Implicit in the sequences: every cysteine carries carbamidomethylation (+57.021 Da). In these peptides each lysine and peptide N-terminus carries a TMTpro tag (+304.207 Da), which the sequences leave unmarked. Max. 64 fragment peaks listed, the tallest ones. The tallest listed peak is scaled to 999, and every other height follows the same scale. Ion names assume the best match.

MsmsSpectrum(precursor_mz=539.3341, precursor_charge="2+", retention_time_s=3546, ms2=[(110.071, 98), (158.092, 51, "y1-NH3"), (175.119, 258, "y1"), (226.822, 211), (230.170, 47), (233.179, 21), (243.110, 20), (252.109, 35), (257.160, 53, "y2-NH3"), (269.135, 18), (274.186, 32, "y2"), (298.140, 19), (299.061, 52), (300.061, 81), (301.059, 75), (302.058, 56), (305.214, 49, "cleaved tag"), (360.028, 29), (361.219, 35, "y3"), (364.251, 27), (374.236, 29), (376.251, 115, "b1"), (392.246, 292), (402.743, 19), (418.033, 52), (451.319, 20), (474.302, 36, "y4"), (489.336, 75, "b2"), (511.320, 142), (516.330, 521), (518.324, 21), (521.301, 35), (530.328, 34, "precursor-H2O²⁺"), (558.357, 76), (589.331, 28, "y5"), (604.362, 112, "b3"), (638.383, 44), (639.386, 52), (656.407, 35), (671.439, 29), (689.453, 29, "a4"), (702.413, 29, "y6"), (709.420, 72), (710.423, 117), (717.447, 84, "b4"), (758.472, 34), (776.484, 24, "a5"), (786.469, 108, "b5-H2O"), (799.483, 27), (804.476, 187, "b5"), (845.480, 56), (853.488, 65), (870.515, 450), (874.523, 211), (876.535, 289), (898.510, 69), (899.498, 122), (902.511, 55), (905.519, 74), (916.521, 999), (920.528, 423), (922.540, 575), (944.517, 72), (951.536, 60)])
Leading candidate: AIS(fo)LSVR
Posterior probability: 90%
Modifications: formylation on S3
Monoisotopic mass: 1076.6514 Da
Error: +2.0 ppm
Matched intensity: 18%
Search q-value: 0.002
Measured neutral mass: 1076.654 Da
Order not shown by the fragments: none

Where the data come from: Protein cleavage by trypsin. Acquired on Orbitrap Fusion Lumos.